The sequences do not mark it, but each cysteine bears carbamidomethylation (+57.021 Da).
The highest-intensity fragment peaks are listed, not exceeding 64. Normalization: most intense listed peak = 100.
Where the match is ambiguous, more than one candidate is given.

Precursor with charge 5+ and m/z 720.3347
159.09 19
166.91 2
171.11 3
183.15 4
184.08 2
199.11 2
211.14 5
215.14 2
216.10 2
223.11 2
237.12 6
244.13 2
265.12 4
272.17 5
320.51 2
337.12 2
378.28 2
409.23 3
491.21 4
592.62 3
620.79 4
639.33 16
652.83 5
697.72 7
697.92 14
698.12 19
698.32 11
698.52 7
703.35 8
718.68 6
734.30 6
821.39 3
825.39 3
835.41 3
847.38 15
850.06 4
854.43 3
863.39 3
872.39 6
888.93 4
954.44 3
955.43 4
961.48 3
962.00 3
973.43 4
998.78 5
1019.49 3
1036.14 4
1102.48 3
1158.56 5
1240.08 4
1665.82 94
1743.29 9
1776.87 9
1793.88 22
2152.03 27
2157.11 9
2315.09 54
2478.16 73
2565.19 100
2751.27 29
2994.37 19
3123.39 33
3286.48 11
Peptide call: IPTYEDQWSYYDDKQPYQPRPFENQHPR
Assignment confidence: 99%
Modified residues: none
Precursor error: -0.4 ppm
Matched intensity: 85%
Bonds covered: 17 of 27
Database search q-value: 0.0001
From protein: Tight junction protein 1 (Tjp1, P39447)
Precursor neutral mass: 3596.637 Da
Order not shown by the fragments: D6-Q7, P16-Y17, P19-Q25, P27-R28
Peak assignments:
mz,ion
272.17,y2
409.23,y3
639.33,y10++
703.35,y11++
1665.82,y13
1793.88,y14
961.48,y15++
2152.03,y17
2315.09,y18
2478.16,y19
2565.19,y20
2751.27,y21
2994.37,y23
998.78,y23+++
3123.39,y24
3286.48,y25
697.72,y27^5
211.14,b2
847.38,b7
1776.87,y14-NH3
888.93,y14-NH3++
1102.48,b9-H2O
183.15,a2
171.11,int. PT-CO
199.11,int. PT
237.12,int. TY-CO
244.13,int. DK
265.12,int. TY
491.21,int. PTYE
734.30,int. PTYEDQ
159.09,imm(W)
697.92,y27^5 isotope
698.12,y27^5 2nd isotope
698.32,y27^5 3rd isotope

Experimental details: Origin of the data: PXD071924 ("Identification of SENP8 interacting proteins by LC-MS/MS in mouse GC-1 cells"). Taxonomy: Mus musculus. The study asks which proteins interact with the deneddylase SENP8 in the mouse spermatogonial cell line GC-1. Flag-tagged SENP8 was overexpressed and pulled down with anti-Flag beads, and the pull-down was compared with a negative control pull-down by label-free LC-MS/MS. Experimental condition: strain: GC-1 spermatogonial cell line; material: cell lysate; extract: anti-Flag immunoprecipitation, in-gel digest. Proteolysis was carried out with trypsin. MS/MS acquired on Orbitrap Fusion Lumos. Peaks come from MaxQuant's processed lists, in which most multiply charged fragments are given as 1+.